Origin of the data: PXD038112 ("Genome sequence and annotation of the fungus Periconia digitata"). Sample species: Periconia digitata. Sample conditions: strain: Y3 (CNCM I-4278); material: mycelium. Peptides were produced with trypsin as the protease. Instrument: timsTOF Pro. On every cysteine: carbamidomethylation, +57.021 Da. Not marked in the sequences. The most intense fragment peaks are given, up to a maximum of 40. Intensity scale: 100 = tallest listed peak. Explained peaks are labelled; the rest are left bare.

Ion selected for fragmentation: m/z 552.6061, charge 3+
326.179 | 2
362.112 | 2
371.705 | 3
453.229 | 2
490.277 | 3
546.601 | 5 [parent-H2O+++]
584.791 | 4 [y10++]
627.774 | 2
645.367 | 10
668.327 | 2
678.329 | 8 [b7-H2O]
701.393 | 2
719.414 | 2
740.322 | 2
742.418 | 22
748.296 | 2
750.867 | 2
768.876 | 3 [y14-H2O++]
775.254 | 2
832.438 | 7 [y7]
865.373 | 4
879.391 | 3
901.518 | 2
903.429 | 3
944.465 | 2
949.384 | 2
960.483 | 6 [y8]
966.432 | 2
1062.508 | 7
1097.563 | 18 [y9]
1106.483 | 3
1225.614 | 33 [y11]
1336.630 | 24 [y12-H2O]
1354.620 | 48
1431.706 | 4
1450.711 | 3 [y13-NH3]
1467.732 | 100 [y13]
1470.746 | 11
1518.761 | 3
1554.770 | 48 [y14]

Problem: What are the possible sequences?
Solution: {"TSLEGAHQNEVETLK": "near certain, 99%"}

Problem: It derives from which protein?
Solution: Uncharacterized protein (PDIGIT_LOCUS4824, A0A9W4XNP3), residues 1341 to 1355.

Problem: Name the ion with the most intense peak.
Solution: The signal at m/z 1467.732 is annotated y13: the last 13 residues (LEGAHQNEVETLK), charge 1+.

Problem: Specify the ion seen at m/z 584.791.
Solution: Ion: y10++. m/z: 584.791. Corresponds to the last 10 residues (AHQNEVETLK), charge 2+.

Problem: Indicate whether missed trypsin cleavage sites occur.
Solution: No.